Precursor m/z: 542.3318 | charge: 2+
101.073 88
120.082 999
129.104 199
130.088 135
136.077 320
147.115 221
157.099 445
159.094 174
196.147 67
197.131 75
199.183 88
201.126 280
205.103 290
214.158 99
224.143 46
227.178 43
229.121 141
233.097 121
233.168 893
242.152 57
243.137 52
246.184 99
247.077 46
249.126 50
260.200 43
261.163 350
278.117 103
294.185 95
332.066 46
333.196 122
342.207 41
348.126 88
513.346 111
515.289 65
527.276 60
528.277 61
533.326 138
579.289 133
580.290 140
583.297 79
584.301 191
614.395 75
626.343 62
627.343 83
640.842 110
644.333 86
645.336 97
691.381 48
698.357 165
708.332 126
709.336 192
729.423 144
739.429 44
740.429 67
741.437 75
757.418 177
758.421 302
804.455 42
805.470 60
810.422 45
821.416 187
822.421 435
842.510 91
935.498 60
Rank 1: QLIDTPGIVK
Confidence: probable
PTMs: none | Chemical formula: C49H86N12O15 | Precursor mass error: +14.3 ppm | Explained intensity: 16% | Cleavages seen: 6 of 9 | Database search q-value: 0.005 | Neutral mass: 1082.649 Da | Order taken from the database: Q1-L2, P6-I8
Marked peaks: {"a1": 101.073, "y1-H2O": 129.104, "y1-NH3": 130.088, "y1": 147.115, "a2": 214.158, "b2-H2O": 224.143, "b2": 242.152, "y2": 246.184, "y5": 513.346, "precursor-H2O 2+": 533.326, "y6": 614.395, "y7": 729.423, "y8": 842.510}

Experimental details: Sample conditions: material: bacterial cells; medium: meat simulation medium; time: exponential growth phase. The proteins underwent trypsin digestion. MS instrument: Q Exactive HF-X | fragmentation: HCD.